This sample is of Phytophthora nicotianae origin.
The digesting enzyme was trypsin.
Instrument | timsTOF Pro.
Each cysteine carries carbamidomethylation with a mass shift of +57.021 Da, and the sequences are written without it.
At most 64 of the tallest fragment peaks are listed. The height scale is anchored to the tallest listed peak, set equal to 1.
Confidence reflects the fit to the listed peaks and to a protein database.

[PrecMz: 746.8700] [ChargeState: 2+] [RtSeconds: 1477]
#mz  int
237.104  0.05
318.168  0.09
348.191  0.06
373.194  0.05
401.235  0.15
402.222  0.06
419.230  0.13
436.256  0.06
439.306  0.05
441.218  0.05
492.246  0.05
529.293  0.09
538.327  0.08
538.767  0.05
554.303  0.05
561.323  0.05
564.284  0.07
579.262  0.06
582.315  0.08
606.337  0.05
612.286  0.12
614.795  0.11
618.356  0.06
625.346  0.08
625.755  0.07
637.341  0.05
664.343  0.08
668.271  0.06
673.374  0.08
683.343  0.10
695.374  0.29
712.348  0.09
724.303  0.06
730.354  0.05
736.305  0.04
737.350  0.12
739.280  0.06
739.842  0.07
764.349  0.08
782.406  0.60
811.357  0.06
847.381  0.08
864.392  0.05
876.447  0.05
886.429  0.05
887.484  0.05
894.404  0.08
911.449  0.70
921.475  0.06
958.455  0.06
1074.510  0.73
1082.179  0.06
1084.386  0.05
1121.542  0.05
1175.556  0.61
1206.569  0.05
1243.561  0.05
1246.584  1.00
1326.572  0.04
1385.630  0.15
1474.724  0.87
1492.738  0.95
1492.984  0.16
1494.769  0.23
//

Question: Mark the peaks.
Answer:
y7²⁺ 348.191
b4 419.230
y4 436.256
b5-H2O 564.284
y12-H2O²⁺ 614.795
y7 695.374
y8 782.406
y9 911.449
y10 1074.510
y11 1175.556
precursor 1492.738

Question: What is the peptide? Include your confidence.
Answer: FVATYESASTAAFK
Probability correct: 0.99
Competing matches: -